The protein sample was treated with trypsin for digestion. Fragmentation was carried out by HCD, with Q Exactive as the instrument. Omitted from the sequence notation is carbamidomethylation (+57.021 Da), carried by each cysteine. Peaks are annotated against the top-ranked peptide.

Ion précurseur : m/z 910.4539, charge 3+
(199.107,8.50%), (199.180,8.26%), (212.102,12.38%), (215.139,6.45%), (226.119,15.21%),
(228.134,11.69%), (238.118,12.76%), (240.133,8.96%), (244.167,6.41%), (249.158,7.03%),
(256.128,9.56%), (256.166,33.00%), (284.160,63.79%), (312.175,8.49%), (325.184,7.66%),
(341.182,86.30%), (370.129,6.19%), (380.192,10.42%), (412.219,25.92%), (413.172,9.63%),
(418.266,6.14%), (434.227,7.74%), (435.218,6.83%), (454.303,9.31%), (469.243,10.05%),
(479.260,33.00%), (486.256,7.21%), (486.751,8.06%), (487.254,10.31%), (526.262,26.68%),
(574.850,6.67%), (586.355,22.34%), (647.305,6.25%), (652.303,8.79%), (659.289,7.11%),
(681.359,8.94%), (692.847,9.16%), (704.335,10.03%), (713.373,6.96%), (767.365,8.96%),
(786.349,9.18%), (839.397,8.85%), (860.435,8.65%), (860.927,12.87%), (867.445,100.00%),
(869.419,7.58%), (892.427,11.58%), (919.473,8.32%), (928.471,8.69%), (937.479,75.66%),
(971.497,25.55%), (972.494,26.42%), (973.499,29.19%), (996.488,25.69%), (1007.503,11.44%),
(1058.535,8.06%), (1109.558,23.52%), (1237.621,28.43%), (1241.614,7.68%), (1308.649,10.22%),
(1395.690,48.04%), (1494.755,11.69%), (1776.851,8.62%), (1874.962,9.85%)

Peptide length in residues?
The peptide has 32 residues.

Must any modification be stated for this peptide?
Yes, acetylation on the N-terminus.

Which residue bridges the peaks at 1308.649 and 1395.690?
The spacing of 87.041 matches serine (S), whose residue mass is 87.032.

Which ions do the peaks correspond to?
312.175 (y2 +HR), 713.373 (y7), 867.445 (y9 +PG), 434.227 (y9(2+)), 996.488 (y10 +E), 1109.558 (y11 +L), 1237.621 (y13 +GA), 1308.649 (y14 +A), 1395.690 (y15 +S), 1494.755 (y16 +V), 860.435 (y19(2+) +PGA), 937.479 (y21(2+) +PG), 284.160 (b3 +[Acetyl]-AAV), 341.182 (b4 +G), 412.219 (b5 +A), 469.243 (b6 +G), 526.262 (b7 +G), 928.471 (y21-18(2+)), 767.365 (b10-18), 256.166 (a3), 212.102 (GPG internal), 226.119 (APG internal), 228.134 (AVG internal), 238.118 (PGT-18 internal), 240.133 (AAP internal), 256.128 (PGT internal), 325.184 (PGAV internal), 380.192 (PGPGA internal), 479.260 (PGPGAV internal)

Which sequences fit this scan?
[Acetyl]-AAVGAGGSTAAPGPGAVSAGALEPGTASAAHR
Confidence: 90%